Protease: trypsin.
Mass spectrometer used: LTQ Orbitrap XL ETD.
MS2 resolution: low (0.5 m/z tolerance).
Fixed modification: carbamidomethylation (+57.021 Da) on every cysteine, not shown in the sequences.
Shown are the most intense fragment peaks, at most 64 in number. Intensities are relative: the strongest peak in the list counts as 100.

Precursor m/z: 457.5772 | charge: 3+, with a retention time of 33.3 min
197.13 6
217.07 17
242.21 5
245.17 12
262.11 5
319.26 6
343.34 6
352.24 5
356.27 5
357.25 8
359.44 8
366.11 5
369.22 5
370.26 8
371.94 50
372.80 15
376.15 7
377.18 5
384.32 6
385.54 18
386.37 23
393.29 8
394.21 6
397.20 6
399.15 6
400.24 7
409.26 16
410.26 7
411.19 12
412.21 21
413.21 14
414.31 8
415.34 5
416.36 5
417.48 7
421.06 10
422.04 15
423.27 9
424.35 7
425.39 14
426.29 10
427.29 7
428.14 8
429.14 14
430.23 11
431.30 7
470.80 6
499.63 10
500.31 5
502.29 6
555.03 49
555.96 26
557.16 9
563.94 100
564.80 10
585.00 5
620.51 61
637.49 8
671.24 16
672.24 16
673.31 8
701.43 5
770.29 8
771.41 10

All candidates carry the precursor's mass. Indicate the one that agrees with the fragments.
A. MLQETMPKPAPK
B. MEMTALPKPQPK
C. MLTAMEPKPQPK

Candidate A: MLQETMPKPAPK.

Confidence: almost certain
Peaks accounted for: 217.07 -> a2, 245.17 -> b2, 319.26 -> y6^2+, 412.21 -> y4, 499.63 -> y9^2+, 502.29 -> b4, 563.94 -> y10^2+, 620.51 -> y11^2+, 637.49 -> y6